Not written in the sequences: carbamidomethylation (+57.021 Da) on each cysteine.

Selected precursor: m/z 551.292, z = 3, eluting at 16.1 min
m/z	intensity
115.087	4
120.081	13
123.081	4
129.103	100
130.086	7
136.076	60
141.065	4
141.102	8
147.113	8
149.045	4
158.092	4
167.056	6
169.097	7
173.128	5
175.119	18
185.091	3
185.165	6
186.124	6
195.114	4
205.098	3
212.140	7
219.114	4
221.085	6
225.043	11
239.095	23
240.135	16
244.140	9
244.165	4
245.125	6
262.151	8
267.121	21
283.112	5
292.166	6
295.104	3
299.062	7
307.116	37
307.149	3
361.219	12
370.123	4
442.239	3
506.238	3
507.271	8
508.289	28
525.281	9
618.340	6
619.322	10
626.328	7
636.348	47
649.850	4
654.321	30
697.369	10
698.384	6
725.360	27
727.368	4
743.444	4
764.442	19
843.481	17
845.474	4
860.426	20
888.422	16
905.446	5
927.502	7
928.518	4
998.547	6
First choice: RSPPSEAYKQFVSR
P(correct): 99%
Modified residues: none
Molecular formula: C73H114N22O22
Calculated monoisotopic mass: 1650.8478 Da
Source protein: Glycine-zipper-containing OmpA-like membrane domain-containing protein (NITMOv2_2440, A0A0K2GD29)
Protein positions: 128-141
Observed mass: 1650.854 Da
Order taken from the database: R1-S2, P3-S5
Peak annotations: 120.081 is imm F | 136.076 is imm Y | 158.092 is y1-NH3 | 175.119 is y1 | 185.091 is internal SP | 195.114 is internal PP | 244.140 is b2 | 245.125 is y2-NH3 | 262.151 is y2 | 292.166 is internal YK | 361.219 is y3 | 507.271 is b5-H2O | 508.289 is y4 | 525.281 is b5 | 618.340 is y5-H2O | 619.322 is y5-NH3 | 626.328 is a6 | 636.348 is y5 | 654.321 is b6 | 697.369 is a7 | 725.360 is b7 | 764.442 is y6 | 860.426 is a8 | 888.422 is b8 | 927.502 is y7 | 998.547 is y8

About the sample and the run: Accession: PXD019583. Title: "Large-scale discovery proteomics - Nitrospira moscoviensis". Organism(s): Nitrospira moscoviensis. Sample conditions: strain: M-1; genome: NZ_CP011801.1; material: cells; medium: NOB mineral salts medium with nitrite; setting: membrane bioreactor, steady state; extract: membrane protein fraction (DDM solubilised). The protease here was trypsin. Tandem mass spectra were obtained on Q Exactive.